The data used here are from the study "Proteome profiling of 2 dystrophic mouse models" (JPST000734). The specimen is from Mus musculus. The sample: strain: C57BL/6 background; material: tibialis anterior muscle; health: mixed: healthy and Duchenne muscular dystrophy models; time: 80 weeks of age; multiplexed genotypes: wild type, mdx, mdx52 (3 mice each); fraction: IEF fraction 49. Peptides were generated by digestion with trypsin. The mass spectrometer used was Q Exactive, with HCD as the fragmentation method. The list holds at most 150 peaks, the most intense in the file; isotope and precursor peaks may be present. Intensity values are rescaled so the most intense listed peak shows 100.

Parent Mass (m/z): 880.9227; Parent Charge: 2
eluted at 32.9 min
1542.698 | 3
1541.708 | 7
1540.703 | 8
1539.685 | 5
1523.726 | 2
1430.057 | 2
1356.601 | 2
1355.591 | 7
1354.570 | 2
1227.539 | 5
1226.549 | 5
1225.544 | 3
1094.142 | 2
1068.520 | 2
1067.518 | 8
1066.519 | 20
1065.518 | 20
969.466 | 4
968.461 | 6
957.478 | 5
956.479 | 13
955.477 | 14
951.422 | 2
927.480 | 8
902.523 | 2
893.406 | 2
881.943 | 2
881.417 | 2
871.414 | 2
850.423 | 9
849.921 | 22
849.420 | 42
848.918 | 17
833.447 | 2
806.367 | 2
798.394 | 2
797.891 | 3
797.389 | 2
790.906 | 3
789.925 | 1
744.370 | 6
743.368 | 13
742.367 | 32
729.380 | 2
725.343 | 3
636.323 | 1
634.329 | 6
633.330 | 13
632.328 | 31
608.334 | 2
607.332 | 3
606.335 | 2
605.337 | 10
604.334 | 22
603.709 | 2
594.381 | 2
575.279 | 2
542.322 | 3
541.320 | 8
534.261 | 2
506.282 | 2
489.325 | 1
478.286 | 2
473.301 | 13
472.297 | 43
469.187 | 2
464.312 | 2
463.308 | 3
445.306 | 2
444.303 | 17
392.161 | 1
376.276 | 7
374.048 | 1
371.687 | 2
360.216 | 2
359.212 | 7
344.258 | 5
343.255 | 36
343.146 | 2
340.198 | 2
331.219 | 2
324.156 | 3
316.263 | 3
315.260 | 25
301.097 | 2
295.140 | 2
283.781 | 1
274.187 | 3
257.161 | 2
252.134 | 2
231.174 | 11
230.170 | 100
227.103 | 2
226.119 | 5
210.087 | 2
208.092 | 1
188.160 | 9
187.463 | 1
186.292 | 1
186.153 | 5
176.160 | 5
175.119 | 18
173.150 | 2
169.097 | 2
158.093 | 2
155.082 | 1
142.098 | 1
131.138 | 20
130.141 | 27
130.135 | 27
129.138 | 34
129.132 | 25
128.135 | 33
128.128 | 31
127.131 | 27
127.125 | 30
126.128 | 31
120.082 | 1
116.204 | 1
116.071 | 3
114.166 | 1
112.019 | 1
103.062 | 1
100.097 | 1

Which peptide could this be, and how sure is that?
[+229.1629]-LEC[+57.0215]PPEPAGC[+57.0215]M[+15.9949]VR [99%]

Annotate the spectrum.
reporter ion (126.128), reporter ion (127.125), reporter ion (127.131), reporter ion (128.128), reporter ion (128.135), reporter ion (129.132), reporter ion (129.138), reporter ion (130.135), reporter ion (130.141), reporter ion (131.138), y1-NH3 (158.093), y1 (175.119), int PAG (226.119), whole tag (230.170), whole tag isotope (231.174), y2-NH3 (257.161), y2 (274.187), a1 (315.260), a1 isotope (316.263), int PPE (324.156), b1 (343.255), b1 isotope (344.258), a2 (444.303), a2 isotope (445.306), b2 (472.297), b2 isotope (473.301), a3 (604.334), a3 isotope (605.337), a3 2nd isotope (606.335), b3 (632.328), b3 isotope (633.330), b3 2nd isotope (634.329), b4 (729.380), y7-CH4SO (742.367), y7-CH4SO isotope (743.368), y7-CH4SO 2nd isotope (744.370), y7 (806.367), precursor-CH4SO^2 (848.918), y8-CH4SO (871.414), a6 (927.480), b6 (955.477), b6 isotope (956.479), b6 2nd isotope (957.478), y9-CH4SO (968.461), y9-CH4SO isotope (969.466), y10-CH4SO (1065.518), y10-CH4SO isotope (1066.519), y10-CH4SO 2nd isotope (1067.518), y10-CH4SO 3rd isotope (1068.520), y11-CH4SO (1225.544)

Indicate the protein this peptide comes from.
Myeloid-associated differentiation marker-like protein 2 (Myadml2, Q08AU7), residues 113 to 125.

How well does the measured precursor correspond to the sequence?
By calculation the m/z is 880.9202, which means an error of +2.8 ppm.

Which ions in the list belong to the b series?
b1, b2, b3, b4 and b6.